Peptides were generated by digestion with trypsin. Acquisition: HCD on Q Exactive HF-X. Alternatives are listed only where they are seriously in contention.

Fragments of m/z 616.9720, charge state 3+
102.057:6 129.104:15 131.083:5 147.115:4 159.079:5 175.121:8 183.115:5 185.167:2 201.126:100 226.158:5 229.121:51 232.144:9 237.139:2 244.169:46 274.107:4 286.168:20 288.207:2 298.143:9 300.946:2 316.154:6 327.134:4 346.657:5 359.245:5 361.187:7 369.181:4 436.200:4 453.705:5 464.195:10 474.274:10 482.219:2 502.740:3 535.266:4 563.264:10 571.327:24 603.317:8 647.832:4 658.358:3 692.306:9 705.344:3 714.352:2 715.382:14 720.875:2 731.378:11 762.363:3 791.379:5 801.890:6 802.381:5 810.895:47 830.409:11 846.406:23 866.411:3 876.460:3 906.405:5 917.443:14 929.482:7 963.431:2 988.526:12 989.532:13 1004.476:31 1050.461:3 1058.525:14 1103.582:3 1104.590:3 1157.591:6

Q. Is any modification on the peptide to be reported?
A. No reportable modification.

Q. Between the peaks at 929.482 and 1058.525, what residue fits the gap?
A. That is a gap of 129.043, so it matches glutamate (E) (residue mass 129.043).

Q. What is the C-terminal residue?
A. Arginine, symbol R.

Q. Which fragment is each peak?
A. 175.121 y1 +R; 232.144 y2 +G; 361.187 y3 +E; 474.274 y4 +I; 571.327 y5 +P; 286.168 y5++; 658.358 y6 +S; 715.382 y7 +G; 830.409 y8 +D; 929.482 y9 +V; 1058.525 y10 +E; 1157.591 y11 +V; 647.832 y12++ +H; 705.344 y13++ +D; 762.363 y14++ +N; 810.895 y15++ +P; 229.121 b2 +VE; 692.306 b6; 346.657 b6++; 791.379 b7 +V; 801.890 y15-H2O++; 802.381 y15-NH3++; 866.411 y16-H2O++; 201.126 a2; 237.139 internal HV; 327.134 internal PND; 464.195 internal PNDH; 563.264 internal PNDHV; 102.057 imm(E)

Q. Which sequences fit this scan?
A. VEPNDHVEVDGSPIEGR
Estimated confidence: secure
Other possibilities: none in contention
Probable co-eluting peptide: DLSADQEDAIR [z=2] - 288.207 y2; 316.154 b3; 359.245 y3; 603.317 y5; 731.378 y6; 846.406 y7; 917.443 y8; 1004.476 y9